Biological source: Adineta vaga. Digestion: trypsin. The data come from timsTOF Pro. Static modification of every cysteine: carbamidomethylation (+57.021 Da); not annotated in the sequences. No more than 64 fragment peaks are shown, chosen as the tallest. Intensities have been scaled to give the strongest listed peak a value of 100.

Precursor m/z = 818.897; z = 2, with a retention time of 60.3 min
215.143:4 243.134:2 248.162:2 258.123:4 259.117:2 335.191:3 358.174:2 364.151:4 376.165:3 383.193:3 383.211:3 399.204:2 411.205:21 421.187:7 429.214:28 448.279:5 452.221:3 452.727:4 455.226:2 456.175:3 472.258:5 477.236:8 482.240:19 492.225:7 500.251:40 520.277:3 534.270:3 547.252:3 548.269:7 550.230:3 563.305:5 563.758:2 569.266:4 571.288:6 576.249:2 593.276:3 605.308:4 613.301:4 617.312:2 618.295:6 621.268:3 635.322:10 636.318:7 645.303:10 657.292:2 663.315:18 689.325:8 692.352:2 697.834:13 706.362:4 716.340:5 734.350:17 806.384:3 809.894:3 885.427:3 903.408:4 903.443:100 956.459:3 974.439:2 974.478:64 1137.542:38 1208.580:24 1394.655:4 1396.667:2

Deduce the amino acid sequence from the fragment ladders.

The precursor m/z of 818.897 at charge 2+ translates to a neutral mass of 1635.779 Da.

In the y series, reading runs from the C-terminus and begins at water plus a proton (19.018):
y2 248.162: +229.144 = tentatively K + T, order unknown
y3 335.191: +87.029 = S
y4 448.279: +113.088 = L/I
y5 563.305: +115.026 = a mass that would fit D
y6 692.352: +129.047 = E
y7 806.384: +114.032 = N
y8 903.443: +97.059 = P
y9 974.478: +71.035 = A
y10 1137.542: +163.064 = Y
y11 1208.580: +71.038 = A
y12 1394.655: +186.075 = W
Subtract the last y ion from the whole peptide (MH+): 242.13 = tentatively E + L/I, or K + N, order unknown

The b series is read from the N-terminus and starts from a proton (1.007):
b2 243.134: +242.127 = tentatively E + L/I, or K + N, order unknown
b3 429.214: +186.080 = W
b4 500.251: +71.037 = A
b5 663.315: +163.064 = Y
b6 734.350: +71.035 = A

These steps get as far as <242.127>WAYAPNE<115.026>LS<229.144>, leaving the gaps open. Any L could be I.

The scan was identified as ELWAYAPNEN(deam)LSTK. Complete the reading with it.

EL weighs 242.127, for the gap of 242.127.
N(deam) weighs 115.027, for the gap of 115.026.
TK weighs 229.143, for the gap of 229.144.
The peptide's calculated mass is 1635.778 Da.

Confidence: 0.99
Interpreted peaks: y2 248.162, y3 335.191, y4 448.279, y5 563.305, y6 692.352, y7 806.384, y8 903.443, y8²⁺ 452.221, y9 974.478, y10 1137.542, y11 1208.580, y12 1394.655, y12²⁺ 697.834, b2 243.134, b3 429.214, b4 500.251, b5 663.315, b6 734.350, y8-H2O 885.427, y12-NH3²⁺ 689.325, b3-H2O 411.205, b4-H2O 482.240, b5-H2O 645.303, b6-H2O 716.340, a4 472.258, a5 635.322, p-H2O²⁺ 809.894, int WA 258.123, int WAY 421.187, int PNEN(deam) 456.175, int WAYA 492.225, int LWAY 534.270